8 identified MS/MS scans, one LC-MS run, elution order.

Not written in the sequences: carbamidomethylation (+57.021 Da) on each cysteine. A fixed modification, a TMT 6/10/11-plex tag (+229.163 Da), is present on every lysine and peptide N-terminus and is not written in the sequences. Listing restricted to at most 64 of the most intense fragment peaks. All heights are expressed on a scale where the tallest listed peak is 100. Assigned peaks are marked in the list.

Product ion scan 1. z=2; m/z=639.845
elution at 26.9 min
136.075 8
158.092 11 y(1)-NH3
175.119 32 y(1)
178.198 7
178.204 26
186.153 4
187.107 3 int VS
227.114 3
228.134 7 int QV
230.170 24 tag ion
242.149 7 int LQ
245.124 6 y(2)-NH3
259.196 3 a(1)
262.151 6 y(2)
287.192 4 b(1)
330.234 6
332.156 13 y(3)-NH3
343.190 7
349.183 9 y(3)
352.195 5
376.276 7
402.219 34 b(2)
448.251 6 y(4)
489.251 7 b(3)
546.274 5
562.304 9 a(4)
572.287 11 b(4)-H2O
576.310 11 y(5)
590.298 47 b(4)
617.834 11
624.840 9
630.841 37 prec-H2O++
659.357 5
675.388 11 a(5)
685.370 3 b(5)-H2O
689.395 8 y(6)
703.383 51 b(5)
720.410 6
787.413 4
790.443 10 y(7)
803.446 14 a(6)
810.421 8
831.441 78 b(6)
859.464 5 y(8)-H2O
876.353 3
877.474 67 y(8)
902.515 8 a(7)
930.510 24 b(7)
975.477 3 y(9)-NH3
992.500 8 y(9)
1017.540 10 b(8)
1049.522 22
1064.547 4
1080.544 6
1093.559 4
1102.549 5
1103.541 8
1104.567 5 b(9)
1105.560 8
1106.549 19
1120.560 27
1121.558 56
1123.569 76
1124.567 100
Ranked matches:
1) GDSTLQVSSR	0.99
Protein's organism: Mus musculus
Order not shown by the fragments: none

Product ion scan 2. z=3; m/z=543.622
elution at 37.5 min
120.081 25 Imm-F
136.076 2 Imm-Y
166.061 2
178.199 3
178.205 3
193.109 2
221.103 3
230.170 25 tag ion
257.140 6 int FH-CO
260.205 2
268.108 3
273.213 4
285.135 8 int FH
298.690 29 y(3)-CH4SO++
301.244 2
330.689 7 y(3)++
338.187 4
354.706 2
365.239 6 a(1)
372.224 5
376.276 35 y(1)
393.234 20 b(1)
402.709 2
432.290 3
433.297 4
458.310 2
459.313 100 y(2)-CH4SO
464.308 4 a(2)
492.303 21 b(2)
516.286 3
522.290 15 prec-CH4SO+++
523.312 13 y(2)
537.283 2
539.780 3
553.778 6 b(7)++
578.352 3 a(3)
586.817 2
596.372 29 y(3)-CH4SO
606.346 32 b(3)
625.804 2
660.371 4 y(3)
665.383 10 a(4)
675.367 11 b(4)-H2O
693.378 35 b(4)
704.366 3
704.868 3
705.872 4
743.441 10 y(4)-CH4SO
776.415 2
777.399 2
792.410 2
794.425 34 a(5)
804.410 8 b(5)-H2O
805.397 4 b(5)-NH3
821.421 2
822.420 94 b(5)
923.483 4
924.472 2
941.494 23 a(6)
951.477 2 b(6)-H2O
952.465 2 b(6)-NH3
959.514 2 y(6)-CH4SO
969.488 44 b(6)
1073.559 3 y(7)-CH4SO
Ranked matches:
1) YVNSEFHM(ox)K	0.99
Protein's organism: Mus musculus
Order not shown by the fragments: none

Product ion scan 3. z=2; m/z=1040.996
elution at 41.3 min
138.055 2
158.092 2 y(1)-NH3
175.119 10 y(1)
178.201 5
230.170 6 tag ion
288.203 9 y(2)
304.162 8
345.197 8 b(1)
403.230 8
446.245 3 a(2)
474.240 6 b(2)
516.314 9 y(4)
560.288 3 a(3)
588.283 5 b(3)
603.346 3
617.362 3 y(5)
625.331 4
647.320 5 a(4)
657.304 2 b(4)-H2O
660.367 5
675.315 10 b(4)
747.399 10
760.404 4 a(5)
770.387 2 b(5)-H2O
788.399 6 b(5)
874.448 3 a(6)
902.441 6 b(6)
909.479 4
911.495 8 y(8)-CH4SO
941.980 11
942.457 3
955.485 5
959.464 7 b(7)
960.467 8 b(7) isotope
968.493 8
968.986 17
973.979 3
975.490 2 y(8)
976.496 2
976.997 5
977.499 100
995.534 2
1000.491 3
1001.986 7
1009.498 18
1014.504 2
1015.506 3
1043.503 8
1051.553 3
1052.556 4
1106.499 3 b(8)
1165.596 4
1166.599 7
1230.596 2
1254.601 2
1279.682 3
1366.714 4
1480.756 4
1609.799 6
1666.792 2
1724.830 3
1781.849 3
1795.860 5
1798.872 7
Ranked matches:
1) DENSINGM(ox)PNM(ox)TVELR	0.99
Protein's organism: Mus musculus
Order not shown by the fragments: P9-M11, V13-E14

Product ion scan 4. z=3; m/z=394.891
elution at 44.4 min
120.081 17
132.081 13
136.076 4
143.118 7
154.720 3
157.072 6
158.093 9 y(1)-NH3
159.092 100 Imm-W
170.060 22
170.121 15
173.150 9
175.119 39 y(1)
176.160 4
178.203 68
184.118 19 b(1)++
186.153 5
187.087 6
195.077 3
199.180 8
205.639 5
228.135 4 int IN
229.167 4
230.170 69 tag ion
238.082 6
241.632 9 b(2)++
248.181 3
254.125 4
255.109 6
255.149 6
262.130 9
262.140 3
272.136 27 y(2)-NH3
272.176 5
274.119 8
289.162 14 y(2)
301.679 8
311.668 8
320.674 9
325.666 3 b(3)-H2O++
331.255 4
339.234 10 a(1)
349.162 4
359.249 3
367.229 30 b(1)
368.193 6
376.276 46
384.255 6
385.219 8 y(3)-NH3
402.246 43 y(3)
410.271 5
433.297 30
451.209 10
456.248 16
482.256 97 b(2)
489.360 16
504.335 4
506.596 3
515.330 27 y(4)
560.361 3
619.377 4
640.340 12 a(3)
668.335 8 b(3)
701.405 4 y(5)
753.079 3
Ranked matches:
1) HDWIINR	0.99
Protein's organism: Mus musculus
Order not shown by the fragments: none

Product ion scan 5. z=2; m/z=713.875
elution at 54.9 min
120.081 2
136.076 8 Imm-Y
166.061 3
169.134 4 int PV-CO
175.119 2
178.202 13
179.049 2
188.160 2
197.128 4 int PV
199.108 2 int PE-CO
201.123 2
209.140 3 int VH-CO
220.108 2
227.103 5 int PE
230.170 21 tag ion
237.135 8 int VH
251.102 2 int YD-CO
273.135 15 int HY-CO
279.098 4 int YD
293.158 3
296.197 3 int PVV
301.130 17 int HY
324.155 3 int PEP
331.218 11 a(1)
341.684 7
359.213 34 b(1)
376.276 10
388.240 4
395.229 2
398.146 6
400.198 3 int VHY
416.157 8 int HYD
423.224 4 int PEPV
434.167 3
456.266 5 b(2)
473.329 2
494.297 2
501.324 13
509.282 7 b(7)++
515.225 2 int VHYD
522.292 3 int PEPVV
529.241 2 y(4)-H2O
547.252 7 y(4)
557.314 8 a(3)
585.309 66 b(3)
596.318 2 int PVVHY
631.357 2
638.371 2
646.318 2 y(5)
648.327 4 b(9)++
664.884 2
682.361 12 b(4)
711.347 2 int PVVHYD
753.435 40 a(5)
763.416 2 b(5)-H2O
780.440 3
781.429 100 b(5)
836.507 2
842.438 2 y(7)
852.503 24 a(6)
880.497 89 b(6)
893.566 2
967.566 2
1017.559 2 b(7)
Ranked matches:
1) EPEPVVHYDI	0.99
Protein's organism: Mus musculus
Order not shown by the fragments: Y8-D9

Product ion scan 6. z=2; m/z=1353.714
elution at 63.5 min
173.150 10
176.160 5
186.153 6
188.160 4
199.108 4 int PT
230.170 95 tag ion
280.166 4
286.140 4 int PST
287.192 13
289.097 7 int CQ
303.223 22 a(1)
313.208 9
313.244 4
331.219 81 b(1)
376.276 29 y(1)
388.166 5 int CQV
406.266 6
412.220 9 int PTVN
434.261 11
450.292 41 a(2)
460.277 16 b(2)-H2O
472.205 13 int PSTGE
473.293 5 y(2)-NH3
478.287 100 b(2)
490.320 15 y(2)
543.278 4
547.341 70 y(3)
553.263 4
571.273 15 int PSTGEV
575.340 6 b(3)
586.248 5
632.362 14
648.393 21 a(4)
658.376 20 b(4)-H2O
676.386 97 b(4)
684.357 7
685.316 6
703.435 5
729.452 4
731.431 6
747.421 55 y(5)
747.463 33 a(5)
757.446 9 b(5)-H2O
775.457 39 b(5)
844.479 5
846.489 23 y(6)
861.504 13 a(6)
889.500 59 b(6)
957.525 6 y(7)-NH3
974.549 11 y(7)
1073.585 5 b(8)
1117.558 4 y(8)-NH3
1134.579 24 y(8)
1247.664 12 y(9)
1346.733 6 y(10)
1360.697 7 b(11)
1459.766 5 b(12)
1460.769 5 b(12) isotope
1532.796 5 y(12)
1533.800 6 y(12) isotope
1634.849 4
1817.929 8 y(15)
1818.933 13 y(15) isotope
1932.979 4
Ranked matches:
1) TFPTVNPSTGEVICQVAEGNK	0.99
Protein's organism: Mus musculus
Order not shown by the fragments: P7-S8, G10-E11, A17-E18

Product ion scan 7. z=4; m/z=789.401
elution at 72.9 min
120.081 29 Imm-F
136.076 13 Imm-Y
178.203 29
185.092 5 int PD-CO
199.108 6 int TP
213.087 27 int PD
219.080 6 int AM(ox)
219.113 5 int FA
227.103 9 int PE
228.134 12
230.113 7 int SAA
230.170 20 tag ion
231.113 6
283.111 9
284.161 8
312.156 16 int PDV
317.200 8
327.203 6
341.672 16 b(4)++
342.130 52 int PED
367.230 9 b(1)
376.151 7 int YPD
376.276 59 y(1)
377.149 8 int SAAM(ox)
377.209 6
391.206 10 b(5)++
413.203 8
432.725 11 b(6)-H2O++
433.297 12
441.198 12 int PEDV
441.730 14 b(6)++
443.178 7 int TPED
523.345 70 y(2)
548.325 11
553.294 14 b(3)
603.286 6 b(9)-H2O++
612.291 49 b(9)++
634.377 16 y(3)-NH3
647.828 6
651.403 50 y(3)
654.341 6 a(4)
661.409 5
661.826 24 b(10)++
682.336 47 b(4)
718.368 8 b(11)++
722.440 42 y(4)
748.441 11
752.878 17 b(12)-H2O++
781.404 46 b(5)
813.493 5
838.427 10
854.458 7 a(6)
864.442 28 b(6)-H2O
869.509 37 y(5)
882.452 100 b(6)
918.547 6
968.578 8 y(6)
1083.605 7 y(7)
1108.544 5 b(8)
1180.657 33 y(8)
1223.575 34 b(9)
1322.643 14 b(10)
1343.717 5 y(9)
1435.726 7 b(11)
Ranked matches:
1) HGEEVTPEDVLSAAM(ox)YPDVFAQFK	0.99
Order not shown by the fragments: G2-E3, P7-E8, S12-M15

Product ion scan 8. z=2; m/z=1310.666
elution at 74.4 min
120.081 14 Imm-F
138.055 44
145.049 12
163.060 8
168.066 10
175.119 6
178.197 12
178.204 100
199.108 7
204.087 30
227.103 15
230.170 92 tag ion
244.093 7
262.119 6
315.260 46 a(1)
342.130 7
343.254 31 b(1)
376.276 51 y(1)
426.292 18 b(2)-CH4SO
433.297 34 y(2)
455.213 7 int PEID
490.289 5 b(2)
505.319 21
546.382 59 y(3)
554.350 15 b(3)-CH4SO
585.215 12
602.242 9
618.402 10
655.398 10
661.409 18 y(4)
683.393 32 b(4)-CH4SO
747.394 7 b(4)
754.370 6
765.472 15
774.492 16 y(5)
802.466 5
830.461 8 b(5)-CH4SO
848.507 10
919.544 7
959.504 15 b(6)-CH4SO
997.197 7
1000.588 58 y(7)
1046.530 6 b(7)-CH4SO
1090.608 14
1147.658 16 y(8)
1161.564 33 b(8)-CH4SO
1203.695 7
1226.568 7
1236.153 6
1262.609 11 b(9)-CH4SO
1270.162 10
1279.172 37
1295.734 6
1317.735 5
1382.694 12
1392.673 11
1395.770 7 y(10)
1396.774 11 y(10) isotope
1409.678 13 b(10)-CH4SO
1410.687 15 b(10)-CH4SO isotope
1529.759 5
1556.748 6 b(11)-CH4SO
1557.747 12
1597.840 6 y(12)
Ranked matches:
1) IM(ox)QEFESDTFFPEIDLGK	0.99
Protein's organism: Mus musculus
Order not shown by the fragments: Q3-E4, F5-E6, S7-D8, T9-F10, P12-E13

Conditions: Sampled organism(s): Mus musculus. Sample details: run type: fraction series; material: liver; genotype: Hlcs floxed; time: 24 h fasted; tmt mix: eGFP-injected control and iCre-injected Hlcs liver knockout; fraction: 4. The digesting enzyme was trypsin. The measurements used Orbitrap Fusion Lumos as the mass spectrometer and HCD for fragmentation.